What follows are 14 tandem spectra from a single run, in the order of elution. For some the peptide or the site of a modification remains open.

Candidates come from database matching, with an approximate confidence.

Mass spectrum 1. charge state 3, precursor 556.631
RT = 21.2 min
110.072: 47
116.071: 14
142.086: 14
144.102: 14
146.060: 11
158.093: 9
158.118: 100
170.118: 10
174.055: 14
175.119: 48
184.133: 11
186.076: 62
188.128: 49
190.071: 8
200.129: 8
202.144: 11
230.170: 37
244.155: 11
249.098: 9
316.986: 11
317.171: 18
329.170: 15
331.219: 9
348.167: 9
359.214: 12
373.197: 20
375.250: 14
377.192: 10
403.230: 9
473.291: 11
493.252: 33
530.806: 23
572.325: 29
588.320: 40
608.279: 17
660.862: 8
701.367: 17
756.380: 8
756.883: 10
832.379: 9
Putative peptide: (+229.16)-EASAK(+229.16)DDQW(+3.99)R (prob. 0.90)
Interpreted peaks:
  175.119 y_1
  588.320 b_4
  230.170 tag ion
  493.252 y_3
  530.806 b_6^2+
  608.279 y_4
  359.214 b_1
  473.291 b_5^2+
  348.167 y_2-NH3
  158.093 y_1-NH3
  331.219 a_1

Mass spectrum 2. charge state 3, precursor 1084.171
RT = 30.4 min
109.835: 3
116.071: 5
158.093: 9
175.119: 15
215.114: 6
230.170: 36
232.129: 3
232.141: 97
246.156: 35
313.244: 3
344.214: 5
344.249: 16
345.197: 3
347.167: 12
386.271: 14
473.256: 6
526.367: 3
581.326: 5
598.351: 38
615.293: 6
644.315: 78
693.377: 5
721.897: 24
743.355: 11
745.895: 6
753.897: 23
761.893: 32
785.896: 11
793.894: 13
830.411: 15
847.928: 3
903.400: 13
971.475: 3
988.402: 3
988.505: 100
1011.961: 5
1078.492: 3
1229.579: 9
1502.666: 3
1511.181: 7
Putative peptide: (+229.16)-RPDGEGC(+57.02)IDENEC(+57.02)QTK(+229.16)PGIC(+57.02)EN(+0.98)GR (prob. 0.90)
Interpreted peaks:
  232.141 y_2
  598.351 b_3
  230.170 tag ion
  175.119 y_1
  386.271 b_1
  903.400 y_8
  347.167 y_3
  1229.579 b_9
  158.093 y_1-NH3
  215.114 y_2-NH3
  615.293 b_9^2+
  581.326 b_3-NH3
  1078.492 prec-NH3^3+

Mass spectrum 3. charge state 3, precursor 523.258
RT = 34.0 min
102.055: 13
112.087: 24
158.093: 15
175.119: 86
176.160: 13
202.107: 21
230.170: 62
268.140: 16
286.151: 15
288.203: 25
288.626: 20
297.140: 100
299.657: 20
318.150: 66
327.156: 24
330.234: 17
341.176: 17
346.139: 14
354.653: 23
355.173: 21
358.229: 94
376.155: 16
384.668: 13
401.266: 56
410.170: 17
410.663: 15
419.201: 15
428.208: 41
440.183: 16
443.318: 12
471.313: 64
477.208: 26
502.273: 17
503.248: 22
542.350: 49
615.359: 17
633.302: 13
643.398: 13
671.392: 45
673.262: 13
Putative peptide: (+229.16)-QLAEEDLAQQR + a calcium ion in place of two protons (+37.947 Da) (site open) (prob. 0.90)
Interpreted peaks:
  358.229 b_1
  175.119 y_1
  471.313 b_2
  230.170 tag ion
  542.350 b_3
  671.392 b_4
  112.087 imm R-NH3
  615.359 y_5
  502.273 y_4
  330.234 a_1
  376.155 y_6-NH3^2+
  440.183 y_7-H2O^2+
  158.093 y_1-NH3
  286.151 y_2-NH3
  643.398 a_4
  384.668 y_6^2+
  102.055 imm E
  443.318 a_2

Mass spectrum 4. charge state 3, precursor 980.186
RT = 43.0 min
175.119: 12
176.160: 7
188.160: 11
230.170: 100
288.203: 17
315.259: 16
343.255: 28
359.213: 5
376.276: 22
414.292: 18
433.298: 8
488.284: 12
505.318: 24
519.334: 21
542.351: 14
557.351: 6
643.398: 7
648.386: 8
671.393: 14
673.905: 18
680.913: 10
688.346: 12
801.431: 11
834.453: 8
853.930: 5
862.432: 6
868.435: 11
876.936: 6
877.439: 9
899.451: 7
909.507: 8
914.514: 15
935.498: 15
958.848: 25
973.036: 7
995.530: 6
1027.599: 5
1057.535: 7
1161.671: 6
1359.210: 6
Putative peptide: unassigned

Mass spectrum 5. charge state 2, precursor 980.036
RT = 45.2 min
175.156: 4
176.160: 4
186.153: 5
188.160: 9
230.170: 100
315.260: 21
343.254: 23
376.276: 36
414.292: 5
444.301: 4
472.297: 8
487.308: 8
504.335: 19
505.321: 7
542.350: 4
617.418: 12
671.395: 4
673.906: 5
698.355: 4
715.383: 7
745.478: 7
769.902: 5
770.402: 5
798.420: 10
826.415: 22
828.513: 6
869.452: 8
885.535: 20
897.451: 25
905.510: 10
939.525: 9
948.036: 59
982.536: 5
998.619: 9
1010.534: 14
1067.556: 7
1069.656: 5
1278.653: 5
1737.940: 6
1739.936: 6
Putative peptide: (+229.16)-IED(-18.01)EQALGM(+15.99)QLQK(+229.16) (prob. 0.75); else (+229.16)-IEDE(-18.01)QALGM(+15.99)QLQK(+229.16) (prob. 0.15)
Localization is not certain.
Interpreted peaks (best match):
  230.170 tag ion
  948.036 prec-CH4SO^2+
  376.276 y_1
  897.451 b_6
  343.254 b_1
  826.415 b_5
  315.260 a_1
  885.535 y_6-CH4SO
  504.335 y_2
  1010.534 b_7
  617.418 y_3
  798.420 a_5
  998.619 y_7-CH4SO
  869.452 a_6
  472.297 b_2
  487.308 y_2-NH3
  1067.556 b_8
  745.478 y_4
  828.513 y_5-CH4SO
  982.536 a_7
  1069.656 y_8-CH4SO
  1278.653 b_10-CH4SO
  698.355 b_4
  444.301 a_2

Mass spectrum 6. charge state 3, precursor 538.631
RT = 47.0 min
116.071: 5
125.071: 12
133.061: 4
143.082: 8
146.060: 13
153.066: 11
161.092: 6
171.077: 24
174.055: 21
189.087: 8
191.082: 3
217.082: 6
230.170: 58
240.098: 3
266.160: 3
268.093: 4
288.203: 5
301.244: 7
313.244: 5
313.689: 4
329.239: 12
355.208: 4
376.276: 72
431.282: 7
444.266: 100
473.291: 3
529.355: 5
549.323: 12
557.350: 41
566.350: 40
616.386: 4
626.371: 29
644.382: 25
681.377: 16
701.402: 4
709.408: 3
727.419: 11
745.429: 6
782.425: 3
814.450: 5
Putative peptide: (+229.16)-VDLSTSTDW(+3.99)K(+229.16) (prob. 0.90)
Interpreted peaks:
  444.266 b_2
  376.276 y_1
  230.170 tag ion
  557.350 b_3
  566.350 y_2
  626.371 b_4-H2O
  644.382 b_4
  171.077 int. ST-H2O
  681.377 y_3
  329.239 b_1
  549.323 y_2-NH3
  727.419 b_5-H2O
  189.087 int. ST
  301.244 a_1
  745.429 b_5
  161.092 int. ST-CO
  217.082 int. TD
  814.450 b_6-H2O
  529.355 a_3
  616.386 a_4
  782.425 y_4

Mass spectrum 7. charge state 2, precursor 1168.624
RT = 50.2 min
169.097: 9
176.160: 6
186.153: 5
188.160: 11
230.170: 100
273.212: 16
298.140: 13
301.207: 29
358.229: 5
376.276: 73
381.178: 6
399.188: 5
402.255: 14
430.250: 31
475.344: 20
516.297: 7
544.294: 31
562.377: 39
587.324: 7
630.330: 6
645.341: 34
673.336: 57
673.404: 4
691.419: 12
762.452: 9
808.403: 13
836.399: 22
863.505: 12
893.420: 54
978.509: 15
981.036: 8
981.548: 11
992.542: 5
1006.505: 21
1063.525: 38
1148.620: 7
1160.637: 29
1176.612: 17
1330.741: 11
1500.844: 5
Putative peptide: (+229.16)-AENEYGIGLPAETAESVK(+229.16) (prob. 0.99)
Interpreted peaks:
  230.170 tag ion
  376.276 y_1
  673.336 b_4
  893.420 b_6
  562.377 y_3
  1063.525 b_8
  645.341 a_4
  430.250 b_2
  544.294 b_3
  1160.637 y_9
  301.207 b_1
  836.399 b_5
  1006.505 b_7
  475.344 y_2
  1176.612 b_9
  273.212 a_1
  978.509 a_7
  402.255 a_2
  808.403 a_5
  298.140 int. PAE
  863.505 y_6
  691.419 y_4
  1330.741 y_11
  169.097 int. PA
  762.452 y_5
  516.297 a_3
  1148.620 a_9
  399.188 int. PAET
  992.542 y_7
  1500.844 y_13
  673.404 y_4-H2O

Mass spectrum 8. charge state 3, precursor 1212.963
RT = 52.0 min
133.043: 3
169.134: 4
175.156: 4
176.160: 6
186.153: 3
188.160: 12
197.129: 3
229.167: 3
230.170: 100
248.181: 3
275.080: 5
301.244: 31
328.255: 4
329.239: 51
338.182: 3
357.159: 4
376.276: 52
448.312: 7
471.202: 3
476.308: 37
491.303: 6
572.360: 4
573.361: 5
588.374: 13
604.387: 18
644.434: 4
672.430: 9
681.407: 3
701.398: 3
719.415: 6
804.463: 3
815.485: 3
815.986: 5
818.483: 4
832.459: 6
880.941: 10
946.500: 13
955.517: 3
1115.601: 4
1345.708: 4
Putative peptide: (+229.16)-VFPVC(+57.02)NPATGEQVC(+57.02)EVQEADK(+229.16)VDIDK(+229.16) as its M+2 isotope (prob. 0.95)
Interpreted peaks:
  230.170 tag ion
  376.276 y_1
  329.239 b_1
  476.308 b_2
  301.244 a_1
  604.387 y_3
  588.374 y_6^2+
  946.500 b_6
  672.430 b_4
  448.312 a_2
  832.459 b_5
  719.415 y_4
  491.303 y_2
  573.361 b_3
  275.080 int. C(+57.02)N
  818.483 y_5
  644.434 a_4
  169.134 int. PV-CO
  572.360 int. DK(+229.16)V
  357.159 int. PVC(+57.02)
  133.043 imm C(cam)
  681.407 y_8^2+
  804.463 a_5
  197.129 int. PV
  471.202 int. PVC(+57.02)N
  701.398 y_4-H2O

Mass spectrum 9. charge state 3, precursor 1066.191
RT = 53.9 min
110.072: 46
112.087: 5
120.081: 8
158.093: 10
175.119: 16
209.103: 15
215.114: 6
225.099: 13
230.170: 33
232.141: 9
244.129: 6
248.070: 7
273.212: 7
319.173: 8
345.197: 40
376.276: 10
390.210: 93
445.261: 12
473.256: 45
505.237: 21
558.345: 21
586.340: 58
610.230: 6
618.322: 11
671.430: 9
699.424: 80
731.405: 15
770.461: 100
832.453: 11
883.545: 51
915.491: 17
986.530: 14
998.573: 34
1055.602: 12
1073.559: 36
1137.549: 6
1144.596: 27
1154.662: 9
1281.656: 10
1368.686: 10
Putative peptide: (+229.16)-DQLLAIN(+0.98)GVSC(+57.02)TNFSHASAM(+15.99)TLIDASGR as its M+1 isotope (prob. 0.90)
Interpreted peaks:
  770.461 b_5
  390.210 y_4
  699.424 b_4
  586.340 b_3
  883.545 b_6
  110.072 imm H
  473.256 b_2
  345.197 b_1
  1073.559 y_11-CH4SO
  998.573 b_7
  230.170 tag ion
  1144.596 y_12-CH4SO
  505.237 y_5
  558.345 a_3
  915.491 y_9-CH4SO
  175.119 y_1
  209.103 int. HA
  731.405 y_7
  986.530 y_10-CH4SO
  225.099 int. SH
  445.261 a_2
  1055.602 b_8
  618.322 y_6
  832.453 y_8
  1281.656 y_13-CH4SO
  1368.686 y_14-CH4SO
  158.093 y_1-NH3
  671.430 a_4
  232.141 y_2
  1154.662 b_9
  120.081 imm F
  319.173 y_3
  248.070 int. SC(+57.02)
  1137.549 y_11
  215.114 y_2-NH3
  244.129 int. GVS
  112.087 imm R-NH3

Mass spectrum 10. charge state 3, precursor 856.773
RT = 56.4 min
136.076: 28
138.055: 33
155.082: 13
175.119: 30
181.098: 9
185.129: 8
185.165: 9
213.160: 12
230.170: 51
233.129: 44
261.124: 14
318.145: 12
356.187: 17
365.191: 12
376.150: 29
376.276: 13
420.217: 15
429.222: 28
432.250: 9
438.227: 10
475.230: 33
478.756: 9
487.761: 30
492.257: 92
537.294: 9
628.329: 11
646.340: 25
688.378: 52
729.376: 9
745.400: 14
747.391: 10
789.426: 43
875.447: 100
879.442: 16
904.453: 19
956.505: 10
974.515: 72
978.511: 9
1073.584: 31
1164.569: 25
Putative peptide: (+229.16)-W(+15.99)VDTQVVLAM(+15.99)PYDTPVPGYR (prob. 0.75)
Interpreted peaks:
  875.447 b_5
  492.257 y_4
  974.515 b_6
  688.378 y_6
  230.170 tag ion
  233.129 int. PY-CO
  789.426 y_7
  475.230 y_4-NH3
  1073.584 b_7
  175.119 y_1
  376.150 int. PYD
  136.076 imm Y
  1164.569 y_10
  646.340 b_3
  904.453 y_8
  261.124 int. PY
  155.082 int. PG
  318.145 int. PGY
  213.160 int. VL
  628.329 b_3-H2O
  747.391 b_4
  956.505 b_6-H2O
  729.376 b_4-H2O
  185.165 int. VL-CO
  185.129 int. LA

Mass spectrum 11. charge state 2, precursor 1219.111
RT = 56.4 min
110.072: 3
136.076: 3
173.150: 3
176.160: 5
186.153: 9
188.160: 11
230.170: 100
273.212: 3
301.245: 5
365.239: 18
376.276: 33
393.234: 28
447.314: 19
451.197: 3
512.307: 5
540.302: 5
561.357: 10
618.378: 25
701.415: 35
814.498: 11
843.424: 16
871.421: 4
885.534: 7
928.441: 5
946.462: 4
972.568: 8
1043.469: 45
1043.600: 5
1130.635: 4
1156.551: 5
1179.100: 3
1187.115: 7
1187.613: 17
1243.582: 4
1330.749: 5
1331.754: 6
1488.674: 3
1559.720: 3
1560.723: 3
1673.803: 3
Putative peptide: (+229.16)-YFD(-18.01)SFGDLSSASAIM(+15.99)GNAK(+229.16) (prob. 0.55); else (+229.16)-YFDS(-18.01)FGDLSSASAIM(+15.99)GNAK(+229.16) (prob. 0.25); else (+229.16)-YFDSFGD(-18.01)LSSASAIM(+15.99)GNAK(+229.16) (prob. 0.10)
Localization is not certain.
Interpreted peaks (best match):
  230.170 tag ion
  1043.469 b_7
  701.415 y_5-CH4SO
  376.276 y_1
  393.234 b_1
  618.378 y_4
  447.314 y_2
  365.239 a_1
  1187.613 prec-CH4SO^2+ isotope
  843.424 a_5
  814.498 y_6-CH4SO
  561.357 y_3
  972.568 y_8-CH4SO
  885.534 y_7-CH4SO
  1187.115 prec-CH4SO^2+
  1331.754 y_12-CH4SO isotope
  1043.600 y_9-CH4SO
  1330.749 y_12-CH4SO
  1156.551 b_8
  512.307 a_2
  540.302 b_2
  928.441 b_6
  1243.582 b_9
  871.421 b_5
  1130.635 y_10-CH4SO
  1488.674 b_12
  1560.723 b_13 isotope
  1559.720 b_13
  136.076 imm Y

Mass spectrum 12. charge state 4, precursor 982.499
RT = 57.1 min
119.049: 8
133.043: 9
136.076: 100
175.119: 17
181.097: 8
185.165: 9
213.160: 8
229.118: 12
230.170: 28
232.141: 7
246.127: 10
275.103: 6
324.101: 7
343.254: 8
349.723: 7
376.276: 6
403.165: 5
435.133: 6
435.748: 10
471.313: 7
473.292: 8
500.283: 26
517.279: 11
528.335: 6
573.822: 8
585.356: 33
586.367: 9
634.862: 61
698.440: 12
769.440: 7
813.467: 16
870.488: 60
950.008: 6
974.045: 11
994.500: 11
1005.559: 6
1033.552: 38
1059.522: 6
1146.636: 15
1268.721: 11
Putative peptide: (+229.16)-IGAGGIDGYLVEYC(+57.02)LEGSEEW(+31.99)VPANK(+229.16)EPVER (prob. 0.35)
Interpreted peaks:
  136.076 imm Y
  634.862 y_9^2+
  870.488 b_8
  1033.552 b_9
  585.356 b_5
  230.170 tag ion
  500.283 y_4
  175.119 y_1
  813.467 b_7
  1146.636 b_10
  229.118 int. ID
  698.440 b_6
  1268.721 y_9
  994.500 y_15^2+
  133.043 imm C(cam)
  185.165 int. LV-CO
  343.254 b_1
  213.160 int. LV
  471.313 b_3
  769.440 int. PANK(+229.16)E
  324.101 int. YC(+57.02)
  1005.559 a_9
  528.335 b_4
  403.165 int. C(+57.02)LE

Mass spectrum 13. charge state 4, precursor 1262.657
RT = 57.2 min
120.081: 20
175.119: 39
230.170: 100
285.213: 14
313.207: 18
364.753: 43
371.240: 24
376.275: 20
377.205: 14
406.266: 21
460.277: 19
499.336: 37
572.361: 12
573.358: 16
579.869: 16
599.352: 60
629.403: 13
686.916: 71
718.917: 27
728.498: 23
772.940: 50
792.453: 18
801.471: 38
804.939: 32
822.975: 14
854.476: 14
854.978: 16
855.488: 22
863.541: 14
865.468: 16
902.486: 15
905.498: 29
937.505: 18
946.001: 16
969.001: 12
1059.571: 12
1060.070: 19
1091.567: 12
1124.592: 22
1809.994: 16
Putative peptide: (+229.16)-M(+15.99)FIIDK(+229.16)VDGDVC(+57.02)SLNEFSITGSTYAPEGEVLK(+229.16)NDK(+100.02)PVR (prob. 0.35)
Interpreted peaks:
  230.170 tag ion
  599.352 y_4
  175.119 y_1
  801.471 b_5-CH4SO
  804.939 b_10^2+
  905.498 y_13^2+
  718.917 b_8^2+
  371.240 y_3
  120.081 imm F
  460.277 b_2-CH4SO
  792.453 y_11^2+
  573.358 b_3-CH4SO
  1809.994 y_13
  854.978 b_11^2+ isotope
  865.468 b_5
  377.205 b_1
  854.476 b_11^2+
  969.001 b_13-H2O^2+
  572.361 int. DK(+229.16)V
  1091.567 b_15^2+

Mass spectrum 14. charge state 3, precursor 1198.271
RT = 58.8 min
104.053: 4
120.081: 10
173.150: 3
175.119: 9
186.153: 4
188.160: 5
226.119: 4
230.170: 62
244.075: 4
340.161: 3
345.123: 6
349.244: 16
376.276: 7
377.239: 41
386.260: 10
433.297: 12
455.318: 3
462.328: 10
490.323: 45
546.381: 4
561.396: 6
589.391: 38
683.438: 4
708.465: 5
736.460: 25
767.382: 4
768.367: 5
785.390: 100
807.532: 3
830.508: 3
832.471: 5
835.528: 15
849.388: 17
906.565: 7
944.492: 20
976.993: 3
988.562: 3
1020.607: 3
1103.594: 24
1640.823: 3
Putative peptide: (+229.16)-FLVFVANFDENDPK(+229.16)TFEGVDPQNTSM(+15.99)R as its M+1 isotope (prob. 0.75); else (+229.16)-FLVFVANFDENDPK(+229.16)TFEGVDP(+15.99)QNTSMR as its M+1 isotope (prob. 0.10)
Localization is not certain.
Interpreted peaks (best match):
  785.390 y_7-CH4SO
  230.170 tag ion
  490.323 b_2
  377.239 b_1
  589.391 b_3
  736.460 b_4
  849.388 y_7
  349.244 a_1
  835.528 b_5
  120.081 imm F
  462.328 a_2
  175.119 y_1
  906.565 b_6
  561.396 a_3
  708.465 a_4
  226.119 int. PQ
  104.053 imm M
  1020.607 b_7
  1640.823 b_12
  340.161 int. PQN
  807.532 a_5
  455.318 int. PK(+229.16)

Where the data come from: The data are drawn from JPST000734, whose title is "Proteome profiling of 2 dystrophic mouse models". The analysed material came from Mus musculus. Sample conditions: strain: C57BL/6 background; material: tibialis anterior muscle; health: mixed: healthy and Duchenne muscular dystrophy models; time: 16 weeks of age; multiplexed genotypes: wild type, mdx, mdx52 (3 mice each); fraction: IEF fraction 24. The peptides result from digestion with trypsin. Fragment spectra were generated by HCD and measured on Q Exactive.